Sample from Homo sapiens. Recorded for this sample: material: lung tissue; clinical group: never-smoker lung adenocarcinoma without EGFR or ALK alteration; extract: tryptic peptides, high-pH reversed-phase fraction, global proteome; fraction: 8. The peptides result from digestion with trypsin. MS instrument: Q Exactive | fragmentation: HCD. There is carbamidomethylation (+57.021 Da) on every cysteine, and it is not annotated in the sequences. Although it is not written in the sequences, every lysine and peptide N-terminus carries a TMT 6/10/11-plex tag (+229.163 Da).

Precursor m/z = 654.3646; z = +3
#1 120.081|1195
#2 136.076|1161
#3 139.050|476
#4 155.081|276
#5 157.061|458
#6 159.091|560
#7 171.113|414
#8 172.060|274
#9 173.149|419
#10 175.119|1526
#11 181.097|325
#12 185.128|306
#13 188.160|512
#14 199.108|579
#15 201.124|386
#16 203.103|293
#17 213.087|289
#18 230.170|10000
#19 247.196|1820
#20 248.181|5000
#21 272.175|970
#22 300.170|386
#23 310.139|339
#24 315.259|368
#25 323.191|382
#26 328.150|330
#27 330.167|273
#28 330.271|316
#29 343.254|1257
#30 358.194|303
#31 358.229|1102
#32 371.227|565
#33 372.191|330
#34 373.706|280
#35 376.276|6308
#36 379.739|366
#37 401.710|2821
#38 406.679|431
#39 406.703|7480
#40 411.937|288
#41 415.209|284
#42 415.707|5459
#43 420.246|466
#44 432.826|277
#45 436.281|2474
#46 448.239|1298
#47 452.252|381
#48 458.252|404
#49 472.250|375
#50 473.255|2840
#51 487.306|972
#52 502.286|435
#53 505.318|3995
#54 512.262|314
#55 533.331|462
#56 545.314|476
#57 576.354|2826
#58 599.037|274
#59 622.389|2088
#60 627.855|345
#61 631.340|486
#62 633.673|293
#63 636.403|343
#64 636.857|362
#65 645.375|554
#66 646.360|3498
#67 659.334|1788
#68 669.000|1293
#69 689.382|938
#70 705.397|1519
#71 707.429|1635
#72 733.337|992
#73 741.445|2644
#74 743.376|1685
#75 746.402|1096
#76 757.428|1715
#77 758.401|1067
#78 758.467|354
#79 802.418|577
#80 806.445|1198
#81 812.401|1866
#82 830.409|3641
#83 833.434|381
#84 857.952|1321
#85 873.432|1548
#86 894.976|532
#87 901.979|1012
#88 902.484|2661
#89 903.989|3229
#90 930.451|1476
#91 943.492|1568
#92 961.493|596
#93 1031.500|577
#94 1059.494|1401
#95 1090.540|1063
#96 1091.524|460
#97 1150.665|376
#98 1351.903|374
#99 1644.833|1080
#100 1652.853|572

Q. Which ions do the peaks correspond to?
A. 376.276 [y1 +K], 505.318 [y2 +E], 758.467 [y4 +PR], 379.739 [y4^2+], 436.281 [y5^2+ +L], 636.857 [y9^2+], 757.428 [y11^2+ +LQ], 448.239 [b1 +W[+31.9898]], 689.382 [b3 +LQ], 746.402 [b4 +G], 833.434 [b5 +S], 961.493 [b6 +Q], 1090.540 [b7 +E], 487.306 [y2-H2O], 741.445 [y4-NH3], 371.227 [y4-NH3^2+], 627.855 [y9-H2O^2+], 420.246 [a1], 533.331 [a2], 159.091 [imm. W], 230.170 [whole tag]

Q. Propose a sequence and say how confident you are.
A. {"W[+31.9898]LQGSQELPREK": "probable"}

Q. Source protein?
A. Immunoglobulin alpha-2 heavy chain (P0DOX2), residues 366 to 377 (not unique: other genes encoding it, 2).

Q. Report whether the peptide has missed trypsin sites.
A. Missed cleavage count: 1; located after R10.